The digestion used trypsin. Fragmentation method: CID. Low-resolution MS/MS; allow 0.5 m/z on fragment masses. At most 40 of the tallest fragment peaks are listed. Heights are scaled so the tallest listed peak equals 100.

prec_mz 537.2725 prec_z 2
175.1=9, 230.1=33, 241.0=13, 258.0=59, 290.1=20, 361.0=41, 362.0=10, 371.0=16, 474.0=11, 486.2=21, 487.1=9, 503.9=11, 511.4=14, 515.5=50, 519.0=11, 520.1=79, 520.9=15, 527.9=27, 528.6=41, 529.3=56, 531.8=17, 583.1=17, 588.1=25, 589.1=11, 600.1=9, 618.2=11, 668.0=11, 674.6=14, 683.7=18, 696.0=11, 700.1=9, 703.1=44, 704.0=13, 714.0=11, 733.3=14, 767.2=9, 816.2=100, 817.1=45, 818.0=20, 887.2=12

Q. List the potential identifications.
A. WALDNLADR
Probability: 99%

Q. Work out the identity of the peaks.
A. 175.1 [y1]; 230.1 [a2]; 258.0 [b2]; 290.1 [y2]; 361.0 [y3]; 362.0 [y3 isotope]; 371.0 [b3]; 474.0 [y4]; 486.2 [b4]; 583.1 [b5-NH3]; 588.1 [y5]; 589.1 [y5 isotope]; 600.1 [b5]; 703.1 [y6]; 704.0 [y6 isotope]; 767.2 [b7-NH3]; 816.2 [y7]; 817.1 [y7 isotope]; 887.2 [y8]

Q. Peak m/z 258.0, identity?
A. m/z 258.0 is due to b2, that is, the first 2 residues (WA), charge 1+.

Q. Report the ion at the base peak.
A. m/z 816.2 represents y7, namely the last 7 residues (LDNLADR), charge 1+.

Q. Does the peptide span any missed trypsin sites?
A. None present.

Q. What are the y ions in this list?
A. y1, y2, y3, y4, y5, y6, y7 and y8.